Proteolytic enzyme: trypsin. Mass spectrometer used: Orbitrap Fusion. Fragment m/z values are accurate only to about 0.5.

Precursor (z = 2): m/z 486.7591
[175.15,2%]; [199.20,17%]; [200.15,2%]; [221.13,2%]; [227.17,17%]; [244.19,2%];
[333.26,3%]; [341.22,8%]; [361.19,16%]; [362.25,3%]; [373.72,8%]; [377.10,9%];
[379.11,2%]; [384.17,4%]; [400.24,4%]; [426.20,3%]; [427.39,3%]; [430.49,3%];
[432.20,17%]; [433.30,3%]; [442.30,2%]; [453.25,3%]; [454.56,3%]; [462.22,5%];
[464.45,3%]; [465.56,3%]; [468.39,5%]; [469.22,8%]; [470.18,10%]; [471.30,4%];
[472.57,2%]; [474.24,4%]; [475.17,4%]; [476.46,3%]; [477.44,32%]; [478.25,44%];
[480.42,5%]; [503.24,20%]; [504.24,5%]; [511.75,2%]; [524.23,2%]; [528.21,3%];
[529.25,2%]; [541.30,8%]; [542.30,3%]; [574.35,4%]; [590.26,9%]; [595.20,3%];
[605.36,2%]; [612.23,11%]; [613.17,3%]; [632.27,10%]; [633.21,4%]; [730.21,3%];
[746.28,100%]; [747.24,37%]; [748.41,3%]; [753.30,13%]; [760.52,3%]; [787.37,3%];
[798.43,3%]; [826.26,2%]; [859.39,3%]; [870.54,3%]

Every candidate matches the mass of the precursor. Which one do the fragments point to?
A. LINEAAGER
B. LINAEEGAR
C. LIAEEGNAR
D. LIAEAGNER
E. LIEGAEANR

A. Ion matches (b and y): 15 for A, 11 for B, 9 for C, 9 for D and 8 for E.

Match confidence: near certain, 99%
Explained peaks: 175.15 (y1), 199.20 (a2), 227.17 (b2), 341.22 (b3), 361.19 (y3), 362.25 (y3 isotope), 432.20 (y4), 433.30 (y4 isotope), 453.25 (b4-NH3), 470.18 (b4), 471.30 (b4 isotope), 477.44 (parent-H2O^2), 503.24 (y5), 504.24 (y5 isotope), 524.23 (b5-NH3), 541.30 (b5), 542.30 (b5 isotope), 595.20 (b6-NH3), 612.23 (b6), 613.17 (b6 isotope), 632.27 (y6), 633.21 (y6 isotope), 746.28 (y7), 747.24 (y7 isotope), 798.43 (b8), 859.39 (y8)